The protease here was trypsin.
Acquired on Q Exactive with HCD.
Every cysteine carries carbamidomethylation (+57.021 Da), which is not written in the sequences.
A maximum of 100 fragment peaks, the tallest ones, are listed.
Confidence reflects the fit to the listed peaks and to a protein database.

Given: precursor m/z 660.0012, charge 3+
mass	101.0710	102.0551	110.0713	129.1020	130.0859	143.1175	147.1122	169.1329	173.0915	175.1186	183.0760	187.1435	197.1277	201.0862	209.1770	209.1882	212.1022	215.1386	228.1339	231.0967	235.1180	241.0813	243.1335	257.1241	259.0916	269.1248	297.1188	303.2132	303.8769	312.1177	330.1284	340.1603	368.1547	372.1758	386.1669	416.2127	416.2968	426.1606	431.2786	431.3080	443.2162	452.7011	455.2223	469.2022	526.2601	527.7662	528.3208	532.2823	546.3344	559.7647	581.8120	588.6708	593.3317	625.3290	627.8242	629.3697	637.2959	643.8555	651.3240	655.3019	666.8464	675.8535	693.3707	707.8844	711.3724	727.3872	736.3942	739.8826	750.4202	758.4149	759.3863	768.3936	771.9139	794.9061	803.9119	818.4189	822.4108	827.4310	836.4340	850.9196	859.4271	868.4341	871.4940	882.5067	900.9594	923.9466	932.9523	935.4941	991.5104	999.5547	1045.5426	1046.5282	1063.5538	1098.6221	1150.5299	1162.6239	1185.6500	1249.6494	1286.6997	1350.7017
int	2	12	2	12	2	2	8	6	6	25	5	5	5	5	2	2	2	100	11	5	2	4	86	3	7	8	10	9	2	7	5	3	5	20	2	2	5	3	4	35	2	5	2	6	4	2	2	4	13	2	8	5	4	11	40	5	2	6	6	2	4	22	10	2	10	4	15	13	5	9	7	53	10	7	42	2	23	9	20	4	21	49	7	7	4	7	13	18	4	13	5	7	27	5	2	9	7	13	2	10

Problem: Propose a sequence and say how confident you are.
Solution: {"LEEAGGATSVQIEM(ox)N(deam)KKR": "secure, 99%"}

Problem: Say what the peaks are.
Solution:
175.1186: y(1)
303.2132: y(2)
431.3080: y(3)
546.3344: y(4)
693.3707: y(5)
822.4108: y(6)
935.4941: y(7)
1063.5538: y(8)
532.2823: y(8)++
1162.6239: y(9)
581.8120: y(9)++
1249.6494: y(10)
625.3290: y(10)++
1350.7017: y(11)
675.8535: y(11)++
711.3724: y(12)++
739.8826: y(13)++
768.3936: y(14)++
803.9119: y(15)++
868.4341: y(16)++
932.9523: y(17)++
243.1335: b(2)
372.1758: b(3)
443.2162: b(4)
528.3208: y(4)-H2O
629.3697: y(5)-CH4SO
758.4149: y(6)-CH4SO
871.4940: y(7)-CH4SO
999.5547: y(8)-CH4SO
1045.5426: y(8)-H2O
1046.5282: y(8)-NH3
1098.6221: y(9)-CH4SO
1185.6500: y(10)-CH4SO
593.3317: y(10)-CH4SO++
1286.6997: y(11)-CH4SO
643.8555: y(11)-CH4SO++
666.8464: y(11)-H2O++
707.8844: y(13)-CH4SO++
736.3942: y(14)-CH4SO++
759.3863: y(14)-H2O++
771.9139: y(15)-CH4SO++
794.9061: y(15)-H2O++
836.4340: y(16)-CH4SO++
859.4271: y(16)-H2O++
900.9594: y(17)-CH4SO++
923.9466: y(17)-H2O++
215.1386: a(2)
173.0915: internal AT
183.0760: internal EA-H2O
201.0862: internal EA
228.1339: internal VQ
231.0967: internal EE-CO
241.0813: internal EE-H2O
257.1241: internal AGGA
259.0916: internal EE
312.1177: internal EEA-H2O
330.1284: internal EEA
416.2127: internal TSVQ
101.0710: imm(Q)
102.0551: imm(E)